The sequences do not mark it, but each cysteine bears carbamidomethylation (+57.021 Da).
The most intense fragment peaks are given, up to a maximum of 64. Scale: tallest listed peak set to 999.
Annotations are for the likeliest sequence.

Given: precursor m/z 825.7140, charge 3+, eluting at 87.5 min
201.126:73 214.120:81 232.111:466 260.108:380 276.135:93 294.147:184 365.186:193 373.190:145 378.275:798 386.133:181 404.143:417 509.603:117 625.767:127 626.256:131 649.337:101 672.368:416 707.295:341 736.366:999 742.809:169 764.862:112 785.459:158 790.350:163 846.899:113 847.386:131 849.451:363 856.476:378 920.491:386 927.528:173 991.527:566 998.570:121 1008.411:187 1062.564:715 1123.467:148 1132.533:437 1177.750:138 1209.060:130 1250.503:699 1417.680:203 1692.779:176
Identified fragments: 294.15 -> y2, 365.19 -> y3, 649.34 -> y6, 736.37 -> y7, 849.45 -> y8, 920.49 -> y9, 991.53 -> y10, 1062.56 -> y11, 404.14 -> b5, 1008.41 -> b10, 1250.50 -> b12, 672.37 -> y7-CH4SO, 785.46 -> y8-CH4SO, 927.53 -> y10-CH4SO, 998.57 -> y11-CH4SO, 386.13 -> b5-H2O, 201.13 -> internal LS, 214.12 -> internal AAA
Shortlist:
* SGSGDPSSFWNQYAAALSNGLAM(ox)K | 90%
PTMs: oxidation on M23
Monoisotopic mass: 2474.1172 Da
Mass error: +1.2 ppm
Explained intensity: 55%
Source protein: Sal-like protein 1 (SALL1, Q9NSC2)
Neutral mass: 2474.120 Da

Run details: The sample was obtained from Homo sapiens. Digestion: trypsin. Fragmented using HCD.